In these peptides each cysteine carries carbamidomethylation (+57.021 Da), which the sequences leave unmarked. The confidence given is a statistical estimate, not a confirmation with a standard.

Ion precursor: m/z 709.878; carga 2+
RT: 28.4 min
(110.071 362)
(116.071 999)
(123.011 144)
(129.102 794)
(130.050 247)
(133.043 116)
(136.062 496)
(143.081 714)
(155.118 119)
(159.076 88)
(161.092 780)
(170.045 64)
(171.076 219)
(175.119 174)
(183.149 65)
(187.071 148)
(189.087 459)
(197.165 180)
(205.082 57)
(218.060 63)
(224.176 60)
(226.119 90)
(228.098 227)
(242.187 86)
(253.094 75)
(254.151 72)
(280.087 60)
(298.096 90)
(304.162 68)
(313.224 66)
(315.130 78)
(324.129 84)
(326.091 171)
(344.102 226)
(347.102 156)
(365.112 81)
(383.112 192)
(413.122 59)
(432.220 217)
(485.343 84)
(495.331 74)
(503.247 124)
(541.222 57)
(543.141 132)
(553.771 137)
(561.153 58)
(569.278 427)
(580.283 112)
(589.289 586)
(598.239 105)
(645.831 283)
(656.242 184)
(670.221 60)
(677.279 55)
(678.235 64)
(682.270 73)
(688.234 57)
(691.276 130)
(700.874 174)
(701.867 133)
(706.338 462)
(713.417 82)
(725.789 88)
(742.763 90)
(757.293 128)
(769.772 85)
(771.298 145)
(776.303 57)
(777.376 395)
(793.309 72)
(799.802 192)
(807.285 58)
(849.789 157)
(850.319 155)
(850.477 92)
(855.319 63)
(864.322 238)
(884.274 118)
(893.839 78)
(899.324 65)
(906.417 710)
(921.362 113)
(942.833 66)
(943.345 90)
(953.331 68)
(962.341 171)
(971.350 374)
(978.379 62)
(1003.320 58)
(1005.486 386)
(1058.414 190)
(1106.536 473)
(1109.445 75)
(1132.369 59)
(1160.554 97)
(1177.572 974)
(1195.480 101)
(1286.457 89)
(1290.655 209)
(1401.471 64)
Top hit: KIATVEAHHQER - 99%
Mods: none | Chemical formula: C60H99N21O19 | Theoretical neutral mass: 1417.7426 Da | Backbone bonds with an ion: 11 of 11 | Measured neutral mass: 1417.741 Da | Residues the ladder does not order: none
Labelled peaks: 175.12 -> y1 +R, 304.16 -> y2 +E, 432.22 -> y3 +Q, 569.28 -> y4 +H, 706.34 -> y5 +H, 777.38 -> y6 +A, 906.42 -> y7 +E, 1005.49 -> y8 +V, 503.25 -> y8++, 1106.54 -> y9 +T, 553.77 -> y9++, 1177.57 -> y10 +A, 589.29 -> y10++, 1290.66 -> y11 +I, 645.83 -> y11++, 242.19 -> b2 +KI, 313.22 -> b3 +A, 713.42 -> b7, 850.48 -> b8 +H, 1160.55 -> y10-NH3, 580.28 -> y10-H2O++, 224.18 -> b2-H2O, 495.33 -> b5-H2O, 700.87 -> precursor-H2O++, 110.07 -> Imm-H

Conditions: Proteins were cut into peptides with trypsin. The spectra come from Orbitrap Exploris 480, and fragmentation was by HCD.